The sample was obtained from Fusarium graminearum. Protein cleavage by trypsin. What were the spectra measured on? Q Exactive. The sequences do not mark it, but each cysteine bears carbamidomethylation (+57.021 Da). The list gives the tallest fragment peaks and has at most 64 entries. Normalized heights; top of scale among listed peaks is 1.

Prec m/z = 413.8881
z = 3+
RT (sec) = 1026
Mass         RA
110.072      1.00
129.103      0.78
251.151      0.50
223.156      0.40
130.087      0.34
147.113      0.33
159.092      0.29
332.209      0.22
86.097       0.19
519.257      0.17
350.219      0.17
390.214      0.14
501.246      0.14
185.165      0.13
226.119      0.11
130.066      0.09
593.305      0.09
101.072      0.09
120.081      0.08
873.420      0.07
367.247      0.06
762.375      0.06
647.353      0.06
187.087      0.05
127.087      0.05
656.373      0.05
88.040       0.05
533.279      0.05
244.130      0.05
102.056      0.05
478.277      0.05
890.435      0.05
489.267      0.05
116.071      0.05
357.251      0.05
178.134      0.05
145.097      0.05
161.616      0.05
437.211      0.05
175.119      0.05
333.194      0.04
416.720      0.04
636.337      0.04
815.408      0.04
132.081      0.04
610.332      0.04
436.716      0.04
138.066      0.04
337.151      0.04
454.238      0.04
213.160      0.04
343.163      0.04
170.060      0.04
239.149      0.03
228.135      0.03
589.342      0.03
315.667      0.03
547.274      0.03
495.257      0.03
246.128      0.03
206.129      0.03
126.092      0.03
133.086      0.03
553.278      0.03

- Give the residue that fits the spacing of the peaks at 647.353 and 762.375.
  Gap: 115.022 | Match: aspartate (D) | Residue mass: 115.027

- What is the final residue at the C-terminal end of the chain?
  Lysine, symbol K.

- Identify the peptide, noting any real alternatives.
  HLVQDKEGWK 0.99

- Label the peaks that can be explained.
  147.113 y1
333.194 y2
390.214 y3
519.257 y4
647.353 y5
762.375 y6
890.435 y7
495.257 y8^2+
251.151 b2
350.219 b3
478.277 b4
593.305 b5
454.238 b8^2+
547.274 b9^2+
129.103 y1-18
130.087 y1-17
501.246 y4-18
315.667 y5-17^2+
436.716 y7-18^2+
437.211 y7-17^2+
332.209 b3-18
416.720 b7-18^2+
223.156 a2
185.165 int(LV-28)
213.160 int(LV)
228.135 int(VQ)
244.130 int(DK)
343.163 int(VQD)
86.097 imm. L/I
88.040 imm. D
101.072 imm. Q
102.056 imm. E
110.072 imm. H
159.092 imm. W

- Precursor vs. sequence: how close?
  m/z (calc) = 413.8875; error = +1.4 ppm.

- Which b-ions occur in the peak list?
  b2, b3, b4, b5, b8 and b9.

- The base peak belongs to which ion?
  m/z 110.072 corresponds to imm. H, i.e. the immonium ion of histidine.